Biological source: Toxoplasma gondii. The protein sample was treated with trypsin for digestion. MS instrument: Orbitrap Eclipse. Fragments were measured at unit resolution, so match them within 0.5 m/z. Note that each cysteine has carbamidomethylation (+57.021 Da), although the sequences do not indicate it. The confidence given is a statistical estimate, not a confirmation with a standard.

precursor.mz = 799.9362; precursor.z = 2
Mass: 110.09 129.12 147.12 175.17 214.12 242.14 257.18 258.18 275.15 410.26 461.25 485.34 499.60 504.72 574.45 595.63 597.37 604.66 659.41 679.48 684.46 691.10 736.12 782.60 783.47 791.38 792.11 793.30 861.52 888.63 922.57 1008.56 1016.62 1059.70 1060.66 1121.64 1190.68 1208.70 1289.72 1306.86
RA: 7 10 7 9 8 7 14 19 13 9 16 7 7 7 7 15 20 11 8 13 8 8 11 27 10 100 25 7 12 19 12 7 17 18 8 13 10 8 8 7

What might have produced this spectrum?
QLGQLHSNFLSVQK
ID confidence: 99%

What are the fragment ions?
110.09	imm. H
129.12	y1-H2O
147.12	y1
214.12	a2
242.14	b2
257.18	y2-H2O
258.18	y2-NH3
275.15	y2
410.26	b4-NH3
461.25	y4
574.45	y5
659.41	b6-H2O
679.48	y12++
736.12	y13++
791.38	p-H2O++
861.52	b8-NH3
922.57	y8
1008.56	b9-NH3
1059.70	y9
1060.66	y9 iso1
1121.64	b10-NH3
1208.70	b11-NH3
1306.86	b12-H2O

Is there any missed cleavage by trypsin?
The peptide contains none.

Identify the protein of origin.
B-box zinc finger domain-containing protein (TGME49_242320, A0A125YZK2), residues 367 to 380.

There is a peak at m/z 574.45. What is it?
m/z 574.45 corresponds to y5, i.e. the last 5 residues (LSVQK), charge 1+.